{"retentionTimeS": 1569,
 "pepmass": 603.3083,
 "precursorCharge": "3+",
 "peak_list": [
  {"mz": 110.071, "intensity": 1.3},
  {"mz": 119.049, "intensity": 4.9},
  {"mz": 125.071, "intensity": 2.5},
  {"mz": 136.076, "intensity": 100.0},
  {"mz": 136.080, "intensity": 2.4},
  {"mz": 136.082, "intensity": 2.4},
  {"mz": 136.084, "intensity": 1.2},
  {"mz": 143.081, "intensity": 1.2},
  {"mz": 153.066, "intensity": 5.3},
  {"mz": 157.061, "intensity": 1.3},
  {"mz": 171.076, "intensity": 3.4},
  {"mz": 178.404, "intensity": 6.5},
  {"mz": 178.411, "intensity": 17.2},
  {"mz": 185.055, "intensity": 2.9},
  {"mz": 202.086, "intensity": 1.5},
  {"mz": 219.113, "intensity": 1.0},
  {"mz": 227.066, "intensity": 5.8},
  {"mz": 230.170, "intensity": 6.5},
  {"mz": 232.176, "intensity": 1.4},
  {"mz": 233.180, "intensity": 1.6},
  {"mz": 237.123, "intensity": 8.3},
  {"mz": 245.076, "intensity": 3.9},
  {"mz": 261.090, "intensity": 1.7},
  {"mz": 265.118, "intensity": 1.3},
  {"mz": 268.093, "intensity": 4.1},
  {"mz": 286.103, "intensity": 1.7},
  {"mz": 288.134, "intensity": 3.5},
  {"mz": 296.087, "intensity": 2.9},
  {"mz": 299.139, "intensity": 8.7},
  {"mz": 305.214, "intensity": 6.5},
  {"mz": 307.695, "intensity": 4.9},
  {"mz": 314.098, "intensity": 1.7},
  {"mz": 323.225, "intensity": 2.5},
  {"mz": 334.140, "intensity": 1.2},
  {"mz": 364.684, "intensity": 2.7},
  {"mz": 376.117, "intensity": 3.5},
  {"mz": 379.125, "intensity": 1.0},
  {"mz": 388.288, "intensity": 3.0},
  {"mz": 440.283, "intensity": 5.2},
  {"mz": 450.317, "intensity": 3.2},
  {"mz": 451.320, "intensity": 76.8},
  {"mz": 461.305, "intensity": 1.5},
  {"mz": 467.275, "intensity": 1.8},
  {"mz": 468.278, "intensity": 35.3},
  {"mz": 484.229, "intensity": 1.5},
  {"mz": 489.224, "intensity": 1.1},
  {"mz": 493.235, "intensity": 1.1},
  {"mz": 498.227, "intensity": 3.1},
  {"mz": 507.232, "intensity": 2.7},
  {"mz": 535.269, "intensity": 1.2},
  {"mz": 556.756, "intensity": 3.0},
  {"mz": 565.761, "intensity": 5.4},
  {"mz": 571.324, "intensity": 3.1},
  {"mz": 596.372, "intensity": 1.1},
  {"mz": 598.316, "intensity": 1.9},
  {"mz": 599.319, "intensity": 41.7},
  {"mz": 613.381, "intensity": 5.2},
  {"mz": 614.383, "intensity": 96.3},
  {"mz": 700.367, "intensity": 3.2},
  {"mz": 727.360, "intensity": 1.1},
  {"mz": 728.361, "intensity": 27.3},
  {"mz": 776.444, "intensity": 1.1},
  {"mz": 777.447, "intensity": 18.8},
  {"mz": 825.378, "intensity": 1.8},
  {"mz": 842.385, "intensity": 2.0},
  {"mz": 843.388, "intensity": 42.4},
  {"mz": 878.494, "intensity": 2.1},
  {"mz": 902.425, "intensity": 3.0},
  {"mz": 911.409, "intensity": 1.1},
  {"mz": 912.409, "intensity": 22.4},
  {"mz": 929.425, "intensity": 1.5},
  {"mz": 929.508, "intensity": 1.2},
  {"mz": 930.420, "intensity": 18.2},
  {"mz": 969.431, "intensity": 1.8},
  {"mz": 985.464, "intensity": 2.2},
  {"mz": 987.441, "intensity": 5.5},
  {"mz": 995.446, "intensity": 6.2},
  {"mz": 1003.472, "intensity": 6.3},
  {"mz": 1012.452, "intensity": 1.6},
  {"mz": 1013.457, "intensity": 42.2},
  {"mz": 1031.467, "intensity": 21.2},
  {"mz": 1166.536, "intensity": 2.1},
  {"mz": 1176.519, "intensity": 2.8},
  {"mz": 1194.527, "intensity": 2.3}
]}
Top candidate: [+304.2071]-YMEDSTYYK[+304.2071] (99%)
Modified residues: a TMTpro tag on the N-terminus and a TMTpro tag on K9 | Molecular formula: C70[13C]14H124N12[15N]4O25S | Calculated monoisotopic mass: 1806.8995 Da | Bonds covered: 8 of 8 | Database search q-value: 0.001 | Source protein: Focal adhesion kinase 1 (PTK2, Q05397) | Position in protein: 570-578 | Taxon: Homo sapiens
Ions assigned: 136.076 Imm-Y | 227.066 int(ED-H2O) | 237.123 int(TY-CO) | 245.076 int(ED) | 261.090 int(ME) | 265.118 int(TY) | 305.214 cleaved tag | 307.695 y2++ | 376.117 int(MED) | 440.283 a1 | 451.320 y1 | 468.278 b1 | 571.324 a2 | 596.372 y2-H2O | 599.319 b2 | 614.383 y2 | 700.367 a3 | 728.361 b3 | 777.447 y3 | 825.378 b4-H2O | 843.388 b4 | 878.494 y4 | 902.425 a5 | 912.409 b5-H2O | 930.420 b5 | 1003.472 a6 | 1013.457 b6-H2O | 1031.467 b6 | 1166.536 a7 | 1176.519 b7-H2O | 1194.527 b7

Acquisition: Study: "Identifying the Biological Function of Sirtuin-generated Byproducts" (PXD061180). Organism: Homo sapiens. The sample was digested using trypsin. The measurements used Orbitrap Fusion Lumos as the mass spectrometer and HCD for fragmentation.